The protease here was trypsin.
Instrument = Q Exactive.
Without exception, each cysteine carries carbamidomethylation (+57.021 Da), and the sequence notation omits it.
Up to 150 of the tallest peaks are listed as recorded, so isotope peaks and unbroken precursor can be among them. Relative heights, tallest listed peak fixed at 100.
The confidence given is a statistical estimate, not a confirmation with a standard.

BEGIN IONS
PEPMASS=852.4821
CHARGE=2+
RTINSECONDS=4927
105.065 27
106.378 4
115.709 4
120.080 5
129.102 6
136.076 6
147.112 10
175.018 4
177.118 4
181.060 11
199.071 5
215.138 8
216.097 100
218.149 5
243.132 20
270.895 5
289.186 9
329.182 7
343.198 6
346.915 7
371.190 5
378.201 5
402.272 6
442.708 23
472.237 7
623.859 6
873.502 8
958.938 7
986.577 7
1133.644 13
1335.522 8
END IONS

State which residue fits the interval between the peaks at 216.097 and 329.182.
A residue mass of 113.084, that of leucine or isoleucine (L/I), matches the observed gap of 113.085.

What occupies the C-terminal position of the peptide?
That is lysine (K).

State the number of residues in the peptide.
The peptide is 15 residues long.

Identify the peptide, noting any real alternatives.
SQIELFITQLEIAAK (prob. 99%)

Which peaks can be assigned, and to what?
y1 (147.11), y2 (218.15), y3 (289.19), y4 (402.27), y8 (873.50), y9 (986.58), y10 (1133.64), b2 (216.10), b3 (329.18), y1-H2O (129.10), b2-NH3 (199.07), int. IT (215.14), int. IE (243.13), int. ITQ (343.20), int. QIE (371.19), int. TQLE (472.24), imm(F) (120.08)